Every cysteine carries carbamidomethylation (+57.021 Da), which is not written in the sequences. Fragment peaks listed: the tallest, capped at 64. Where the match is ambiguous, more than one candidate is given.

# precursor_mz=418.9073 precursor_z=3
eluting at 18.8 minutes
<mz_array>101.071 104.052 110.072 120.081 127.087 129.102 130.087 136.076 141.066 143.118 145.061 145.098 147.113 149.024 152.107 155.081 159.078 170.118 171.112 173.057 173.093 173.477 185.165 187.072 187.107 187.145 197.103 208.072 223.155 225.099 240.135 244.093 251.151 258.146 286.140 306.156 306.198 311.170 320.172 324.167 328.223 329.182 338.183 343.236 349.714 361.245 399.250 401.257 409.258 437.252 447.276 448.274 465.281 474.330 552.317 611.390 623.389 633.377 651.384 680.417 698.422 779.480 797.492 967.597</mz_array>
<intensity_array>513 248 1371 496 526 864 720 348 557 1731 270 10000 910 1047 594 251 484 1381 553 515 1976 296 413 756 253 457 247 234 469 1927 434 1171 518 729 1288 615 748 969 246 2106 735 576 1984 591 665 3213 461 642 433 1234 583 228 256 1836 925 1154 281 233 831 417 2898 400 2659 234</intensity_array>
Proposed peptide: TADGIVSHLK[hydroxyisobutyryl]K (probable)
Molecular formula: C55H95N15O18
Precursor error: +1.7 ppm
Bonds covered: 8 of 10
Taxon: Mus musculus
Order not shown by the fragments: T1-A2, G4-I5
Fragment assignments:
145.098	a2
361.245	y2
698.422	y5
797.492	y6
324.167	int(VSH)
338.183	int(SHL)
173.093	b2
225.099	int(SH)
474.330	y3
143.118	int(GI-CO)
110.072	imm(H)
286.140	int(DGI)
437.252	int(IVSH)
244.093	int(ADG)
611.390	y4
552.317	int(SHLK[hydroxyisobutyryl])
147.113	y1
129.102	y1-H2O
187.072	int(AD)
306.198	y4²⁺
328.223	int(LK[hydroxyisobutyryl])
130.087	y1-NH3
349.714	y5²⁺
306.156	int(VSH-H2O)
343.236	y2-H2O
447.276	y7-NH3²⁺
171.112	int(GI)
251.151	int(HL)
173.057	int(DG)
159.078	int(AD-CO)
223.155	int(HL-CO)
399.250	y6²⁺
680.417	y5-H2O
779.480	y6-H2O
145.061	int(DG-CO)
465.281	int(HLK[hydroxyisobutyryl])
187.107	int(VS)
155.081	b2-H2O
197.103	int(SH-CO)
320.172	int(SHL-H2O)
967.597	y8

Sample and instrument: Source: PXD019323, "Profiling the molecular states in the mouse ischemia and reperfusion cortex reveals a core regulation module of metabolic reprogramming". Organism(s): Mus musculus. Proteins were subjected to digestion with trypsin. Setup: Q Exactive Plus, HCD.